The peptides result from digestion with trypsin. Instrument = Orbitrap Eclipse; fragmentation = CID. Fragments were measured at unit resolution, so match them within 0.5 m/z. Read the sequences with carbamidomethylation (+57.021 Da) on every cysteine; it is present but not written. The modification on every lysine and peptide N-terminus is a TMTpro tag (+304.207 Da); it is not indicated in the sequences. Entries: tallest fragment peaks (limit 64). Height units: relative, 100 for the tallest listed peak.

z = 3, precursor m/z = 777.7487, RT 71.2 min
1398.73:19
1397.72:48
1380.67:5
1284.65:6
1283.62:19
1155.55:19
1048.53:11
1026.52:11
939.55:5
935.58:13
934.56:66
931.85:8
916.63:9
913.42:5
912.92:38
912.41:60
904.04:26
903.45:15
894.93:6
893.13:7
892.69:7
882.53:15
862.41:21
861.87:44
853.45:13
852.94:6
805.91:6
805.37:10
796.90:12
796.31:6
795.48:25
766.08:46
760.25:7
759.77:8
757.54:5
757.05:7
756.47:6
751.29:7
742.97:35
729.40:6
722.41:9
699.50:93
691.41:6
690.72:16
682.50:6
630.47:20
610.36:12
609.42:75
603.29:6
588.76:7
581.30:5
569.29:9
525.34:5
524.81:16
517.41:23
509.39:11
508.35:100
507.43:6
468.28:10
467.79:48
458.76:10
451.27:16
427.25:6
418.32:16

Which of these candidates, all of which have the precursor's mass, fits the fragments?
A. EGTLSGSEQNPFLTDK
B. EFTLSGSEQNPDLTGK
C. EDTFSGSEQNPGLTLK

It's B: EFTLSGSEQNPDLTGK. In terms of matched b and y ions, the counts are 1 for A, 18 for B and 2 for C.

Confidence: firm
Assignments: {"y1+": 451.27, "y6++": 467.79, "y2+": 508.35, "y2+ M+1": 509.39, "y7++": 524.81, "b8-H2O++": 569.29, "b2+": 581.30, "y8++": 588.76, "y3+": 609.42, "y3+ M+1": 610.36, "b3+": 682.50, "b10++": 699.50, "y4+": 722.41, "b4+": 795.48, "b4+ M+1": 796.31, "b12++": 805.37, "b13-H2O++": 852.94, "b13++": 861.87, "b5+": 882.53, "b14-H2O++": 903.45, "b14++": 912.41, "y6-H2O+": 916.63, "y6+": 934.56, "y6+ M+1": 935.58, "b6+": 939.55, "b7+": 1026.52, "y7+": 1048.53, "b8+": 1155.55, "b9+": 1283.62, "b9+ M+1": 1284.65, "b10-NH3+": 1380.67, "b10+": 1397.72, "b10+ M+1": 1398.73}